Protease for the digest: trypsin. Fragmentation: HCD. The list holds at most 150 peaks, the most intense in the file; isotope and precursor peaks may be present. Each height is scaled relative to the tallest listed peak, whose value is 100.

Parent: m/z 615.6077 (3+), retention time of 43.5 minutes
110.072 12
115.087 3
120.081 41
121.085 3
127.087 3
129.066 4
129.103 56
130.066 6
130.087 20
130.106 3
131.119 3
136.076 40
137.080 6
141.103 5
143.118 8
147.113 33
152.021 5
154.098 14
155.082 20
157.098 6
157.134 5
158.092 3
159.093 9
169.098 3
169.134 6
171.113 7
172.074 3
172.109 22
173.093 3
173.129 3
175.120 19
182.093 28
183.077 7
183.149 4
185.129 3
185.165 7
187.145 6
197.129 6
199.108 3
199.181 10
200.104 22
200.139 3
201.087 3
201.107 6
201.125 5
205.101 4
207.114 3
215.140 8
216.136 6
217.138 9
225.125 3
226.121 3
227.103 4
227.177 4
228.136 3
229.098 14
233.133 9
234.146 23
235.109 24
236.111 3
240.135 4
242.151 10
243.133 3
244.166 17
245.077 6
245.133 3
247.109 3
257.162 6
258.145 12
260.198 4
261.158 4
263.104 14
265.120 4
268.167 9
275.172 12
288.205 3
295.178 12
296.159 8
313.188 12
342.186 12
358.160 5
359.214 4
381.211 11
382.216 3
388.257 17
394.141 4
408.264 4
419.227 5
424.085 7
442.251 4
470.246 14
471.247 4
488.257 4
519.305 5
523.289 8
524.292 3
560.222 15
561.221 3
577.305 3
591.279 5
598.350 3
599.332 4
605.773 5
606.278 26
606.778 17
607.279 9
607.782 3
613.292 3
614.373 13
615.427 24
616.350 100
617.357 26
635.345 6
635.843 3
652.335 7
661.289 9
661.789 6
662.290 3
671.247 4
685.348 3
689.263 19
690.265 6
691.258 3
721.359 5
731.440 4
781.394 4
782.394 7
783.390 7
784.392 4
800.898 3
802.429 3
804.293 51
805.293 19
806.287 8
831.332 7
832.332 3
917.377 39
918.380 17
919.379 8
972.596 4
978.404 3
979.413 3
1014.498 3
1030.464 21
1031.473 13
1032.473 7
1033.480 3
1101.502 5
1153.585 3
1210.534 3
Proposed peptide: DFMIQGGDFDKGN(deam)GTGGK
ID confidence: weak, 60%
Next best: nothing close
Matched peaks:
147.113	y1+
261.158	y3+
419.227	y5+
591.279	y7+
1210.534	y13+
605.773	y13++
263.104	b2+
394.141	b3+
129.103	y1-H2O+
130.087	y1-NH3+
173.093	y4-NH3++
661.289	y14-NH3++
235.109	a2+
120.081	F immonium
121.085	F immonium M+1
130.106	y1-H2O+ M+1
236.111	a2+ M+1
661.789	y14-NH3++ M+1
662.290	y14-NH3++ M+2